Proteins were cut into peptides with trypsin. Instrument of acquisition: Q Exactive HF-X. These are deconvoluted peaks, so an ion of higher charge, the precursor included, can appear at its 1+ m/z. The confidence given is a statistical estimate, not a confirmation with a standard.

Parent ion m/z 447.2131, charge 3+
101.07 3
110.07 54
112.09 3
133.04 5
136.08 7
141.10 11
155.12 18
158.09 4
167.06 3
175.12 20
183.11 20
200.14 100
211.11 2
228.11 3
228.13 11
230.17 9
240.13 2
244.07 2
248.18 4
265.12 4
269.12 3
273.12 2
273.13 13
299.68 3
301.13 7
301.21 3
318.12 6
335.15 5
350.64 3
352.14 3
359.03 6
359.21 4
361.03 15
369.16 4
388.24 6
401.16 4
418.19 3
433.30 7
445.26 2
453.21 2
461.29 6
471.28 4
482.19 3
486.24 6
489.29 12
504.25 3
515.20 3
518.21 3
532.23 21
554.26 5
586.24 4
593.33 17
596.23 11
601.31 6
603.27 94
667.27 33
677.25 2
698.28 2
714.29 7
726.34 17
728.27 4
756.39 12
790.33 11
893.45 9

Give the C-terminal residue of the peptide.
R, that is, arginine.

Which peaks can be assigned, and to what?
110.07 is Imm-H; 112.09 is Imm-R-NH3; 133.04 is Imm-C(cam); 136.08 is Imm-Y; 158.09 is y1-NH3; 175.12 is y1; 230.17 is whole tag; 273.12 is y2-NH3; 301.21 is b1; 388.24 is b2; 453.21 is y3; 461.29 is a3; 471.28 is b3-H2O; 489.29 is b3; 554.26 is y4; 714.29 is y5

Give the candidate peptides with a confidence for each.
[+229.1629]-ASTHC[+57.0215]TYDR, probability 99%